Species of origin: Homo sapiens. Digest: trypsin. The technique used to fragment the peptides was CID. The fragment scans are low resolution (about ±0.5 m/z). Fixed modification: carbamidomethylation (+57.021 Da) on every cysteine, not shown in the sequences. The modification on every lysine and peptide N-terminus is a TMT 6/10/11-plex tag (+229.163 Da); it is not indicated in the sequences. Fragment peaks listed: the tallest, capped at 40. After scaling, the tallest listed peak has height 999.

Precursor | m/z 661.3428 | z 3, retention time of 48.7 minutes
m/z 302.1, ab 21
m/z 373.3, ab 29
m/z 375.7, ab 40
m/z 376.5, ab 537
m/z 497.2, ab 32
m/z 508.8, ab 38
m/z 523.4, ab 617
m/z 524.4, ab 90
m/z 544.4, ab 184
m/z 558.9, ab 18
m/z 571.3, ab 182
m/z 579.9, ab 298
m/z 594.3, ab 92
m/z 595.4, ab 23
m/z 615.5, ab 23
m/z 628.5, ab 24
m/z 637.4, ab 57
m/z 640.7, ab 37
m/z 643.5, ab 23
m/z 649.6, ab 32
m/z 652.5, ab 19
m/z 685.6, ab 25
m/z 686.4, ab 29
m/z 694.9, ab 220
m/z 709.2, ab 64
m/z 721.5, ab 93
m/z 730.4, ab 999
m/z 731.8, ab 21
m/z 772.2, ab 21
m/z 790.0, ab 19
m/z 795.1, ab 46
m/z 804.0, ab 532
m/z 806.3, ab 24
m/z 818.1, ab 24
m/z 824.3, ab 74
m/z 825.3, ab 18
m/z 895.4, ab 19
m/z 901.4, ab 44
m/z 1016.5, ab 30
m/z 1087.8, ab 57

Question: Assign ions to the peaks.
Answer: y1 376.5, y2 523.4, y3 594.3, y4 709.2, y5 824.3, y6 895.4, b3 571.3, b6 901.4, b7 1016.5, b7++ 508.8, b8++ 544.4, b9++ 579.9, b10++ 637.4, b11++ 694.9, b12++ 730.4, b13++ 804.0, b10-H2O++ 628.5, b12-H2O++ 721.5, y2 isotope 524.4, y3 isotope 595.4, y5 isotope 825.3

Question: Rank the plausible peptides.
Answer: DLLSNEDAADDAFK, 0.99

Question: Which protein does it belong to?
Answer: Sodium-dependent neutral amino acid transporter B(0)AT2 (SLC6A15, Q9H2J7), residues 22 to 35.

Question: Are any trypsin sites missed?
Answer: Zero missed sites.

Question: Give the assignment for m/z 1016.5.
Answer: Ion: b7. m/z: 1016.5. Corresponds to the first 7 residues (DLLSNED), charge 1+.